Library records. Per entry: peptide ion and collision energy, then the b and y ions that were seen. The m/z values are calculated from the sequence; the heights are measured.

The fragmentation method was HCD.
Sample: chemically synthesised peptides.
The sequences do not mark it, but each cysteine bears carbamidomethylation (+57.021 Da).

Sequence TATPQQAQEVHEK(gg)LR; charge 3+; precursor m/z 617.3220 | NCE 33
173.092	69	b2+
175.119	20	y1+
274.140	17	b3+
288.203	7	y2+
398.725	27	y5++
448.259	8	y6++
530.341	17	y3+
576.810	7	y8++
612.328	28	y9++
659.383	32	y4+
676.357	28	y10++
740.387	22	y11++
788.913	100	y12++
796.442	50	y5+
839.437	24	y13++
895.511	18	y6+
1024.553	20	y7+
1152.612	16	y8+
1223.649	20	y9+
1351.708	15	y10+

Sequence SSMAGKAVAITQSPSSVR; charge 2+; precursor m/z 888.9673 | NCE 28
175.119	6	y1+
306.112	19	b3+
377.149	22	b4+
434.170	8	b5+
545.304	20	y5+
562.265	22	b6+
632.336	24	y6+
633.302	45	b7+
672.386	10	y13++
700.896	17	y14++
732.371	34	b8+
736.415	8	y15++
760.395	17	y7+
803.408	26	b9+
861.442	62	y8+
916.492	24	b10+
974.527	51	y9+
1045.564	100	y10+
1144.632	82	y11+
1215.669	89	y12+
1400.786	20	y14+

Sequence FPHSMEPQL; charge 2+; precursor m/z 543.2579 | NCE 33
132.102	54	y1+
357.213	24	y3+
365.155	12	b6++
382.187	12	b3+
413.681	23	b7++
469.219	10	b4+
477.711	9	b8++
600.260	16	b5+
729.302	100	b6+
826.355	10	b7+
954.414	20	b8+

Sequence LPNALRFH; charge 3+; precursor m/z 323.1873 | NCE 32
156.077	63	y1+
286.669	7	y4++
303.145	25	y2+
322.187	18	y5++
379.209	10	y6++
396.224	3	b4+
459.246	19	y3+
572.330	27	y4+
643.367	49	y5+
757.410	100	y6+

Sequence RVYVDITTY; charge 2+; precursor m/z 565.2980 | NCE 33
182.081	35	y1+
256.177	1	b2+
283.129	31	y2+
317.171	1	b5++
419.240	5	b3+
424.237	3	b7++
518.309	9	b4+
633.336	100	b5+
746.420	30	b6+
847.467	23	b7+
948.515	9	b8+

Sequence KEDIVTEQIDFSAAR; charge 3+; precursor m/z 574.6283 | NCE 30
175.119	9	y1+
246.156	3	y2+
258.145	4	b2+
276.150	2	y5++
317.193	11	y3+
343.690	2	b6++
373.172	2	b3+
390.206	2	y7++
404.225	31	y4+
408.211	2	b7++
454.235	3	y8++
472.240	4	b8++
486.256	12	b4+
551.294	50	y5+
585.324	31	b5+
666.321	100	y6+
686.372	17	b6+
779.405	34	y7+
797.391	4	y14++
815.415	15	b7+
907.463	9	y8+
943.473	33	b8+
1056.557	2	b9+
1171.584	3	b10+

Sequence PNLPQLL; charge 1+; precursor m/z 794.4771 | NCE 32
132.102	2	y1+
212.103	47	b2+
245.186	2	y2+
325.187	35	b3+
373.245	6	y3+
422.240	7	b4+
470.297	100	y4+
550.298	18	b5+
583.381	16	y5+
663.382	23	b6+

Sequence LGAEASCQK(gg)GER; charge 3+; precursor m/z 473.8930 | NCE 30
171.113	62	b2+
175.119	25	y1+
242.150	13	b3+
302.164	4	y4++
304.162	9	y2+
361.183	100	y3+
366.193	2	y5++
371.193	6	b4+
442.230	4	b5+
446.209	27	y6++
489.725	43	y7++
525.243	55	y8++
529.262	2	b6+
589.765	23	y9++
603.321	49	y4+
625.283	37	y10++
653.794	61	y11++
689.292	4	b7+
731.379	33	y5+
817.351	1	b8+
891.410	33	y6+
978.442	51	y7+
1049.479	26	y8+
1178.522	4	y9+

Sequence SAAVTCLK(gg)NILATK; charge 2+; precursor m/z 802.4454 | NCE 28
147.113	14	y1+
159.076	15	b2+
230.114	80	b3+
248.160	30	y2+
319.198	49	y3+
329.182	27	b4+
430.230	13	b5+
432.282	26	y4+
545.366	8	y5+
587.834	14	y9++
590.260	4	b6+
638.358	51	y10++
659.409	29	y6+
687.892	31	y11++
703.344	7	b7+
723.411	25	y12++
729.393	3	b13++
758.929	4	y13++
901.547	37	y7+
945.482	10	b8+
1014.631	29	y8+
1059.525	4	b9+
1172.609	12	b10+
1174.661	56	y9+
1275.709	100	y10+
1285.693	15	b11+
1356.730	10	b12+
1374.777	10	y11+
1445.814	4	y12+
1457.778	4	b13+